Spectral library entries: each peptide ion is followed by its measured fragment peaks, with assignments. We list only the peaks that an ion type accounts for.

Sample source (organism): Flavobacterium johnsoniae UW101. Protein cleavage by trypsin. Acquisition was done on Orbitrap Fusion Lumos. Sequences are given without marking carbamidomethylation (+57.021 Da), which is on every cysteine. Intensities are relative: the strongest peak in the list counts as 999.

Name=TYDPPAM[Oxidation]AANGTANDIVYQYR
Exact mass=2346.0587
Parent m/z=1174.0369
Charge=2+
1. 175.119 Th / 130 "y1"
2. 237.123 Th / 101 "a2"
3. 266.150 Th / 330 "internal-PPA"
4. 321.155 Th / 95 "y2-NH3"
5. 338.183 Th / 197 "y2"
6. 413.186 Th / 142 "internal-PPAM[Oxidation]"
7. 466.241 Th / 197 "y3"
8. 484.224 Th / 110 "internal-PPAM[Oxidation]A"
9. 629.304 Th / 363 "y4"
10. 728.379 Th / 165 "y5"
11. 792.325 Th / 151 "b7"
12. 841.455 Th / 507 "y6"
13. 863.354 Th / 117 "b8"
14. 952.469 Th / 977 "y18-CH4SO(2+)"
15. 956.484 Th / 182 "y7"
16. 984.469 Th / 717 "y18(2+)"
17. 984.968 Th / 999 "y18(2+) 13C"
18. 1070.529 Th / 226 "y8"
19. 1141.565 Th / 357 "y9"
20. 1242.612 Th / 164 "y10"
21. 1299.634 Th / 643 "y11"
22. 1413.675 Th / 454 "y12"
23. 1484.713 Th / 286 "y13"
24. 1485.710 Th / 444 "y13 13C"
25. 1555.743 Th / 327 "y14"
26. 1638.782 Th / 250 "y15-CH4SO"
//
Reliability: 99%